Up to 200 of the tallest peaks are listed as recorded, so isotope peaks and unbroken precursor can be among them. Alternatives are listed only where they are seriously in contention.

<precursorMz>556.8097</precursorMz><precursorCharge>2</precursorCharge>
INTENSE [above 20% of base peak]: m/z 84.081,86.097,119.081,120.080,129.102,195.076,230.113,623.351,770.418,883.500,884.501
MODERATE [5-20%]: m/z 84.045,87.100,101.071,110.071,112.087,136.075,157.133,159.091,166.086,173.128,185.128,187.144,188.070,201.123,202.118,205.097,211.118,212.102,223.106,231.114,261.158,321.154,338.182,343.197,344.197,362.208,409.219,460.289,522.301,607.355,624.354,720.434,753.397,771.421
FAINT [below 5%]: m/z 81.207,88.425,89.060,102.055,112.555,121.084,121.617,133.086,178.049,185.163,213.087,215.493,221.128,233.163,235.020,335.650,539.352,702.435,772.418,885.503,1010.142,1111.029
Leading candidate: TQLFTIARY
Match probability: 99%
Error: +2.0 ppm
Bonds covered: 6 of 8
Protein: Zinc finger SWIM domain-containing protein 6 (ZSWIM6, Q9HCJ5)
Residues: 1028-1036
Taxon: Homo sapiens
Observed mass: 1111.605 Da
Assignments:
84.045: Imm-Q-17
86.097: Imm-L/I
87.100: Imm-L/I isotope
101.071: Imm-Q
112.087: Imm-R-17
120.080: Imm-F
121.084: Imm-F isotope
136.075: Imm-Y
157.133: internal-IA-28
185.128: internal-IA
202.118: a2
212.102: b2-18
213.087: b2-17
230.113: b2
231.114: b2 isotope
233.163: internal-LF-28
261.158: internal-LF
321.154: y2-17
338.182: y2
343.197: b3
344.197: internal-LFT-18
362.208: internal-LFT
409.219: y3
522.301: y4
623.351: y5
624.354: y5 isotope
753.397: y6-17
770.418: y6
771.421: y6 isotope
772.418: y6 2nd isotope
883.500: y7
884.501: y7 isotope
885.503: y7 2nd isotope

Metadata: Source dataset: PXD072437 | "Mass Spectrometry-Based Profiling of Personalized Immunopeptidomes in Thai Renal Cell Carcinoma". The sample was obtained from Homo sapiens. The sample: material: kidney tumour tissue; clinical group: renal cell carcinoma; extract: HLA class I immunopeptides (W6/32 immunoprecipitation); fraction: 5. The peptides went into the measurement without being digested by a protease. Spectra were acquired on Q Exactive HF.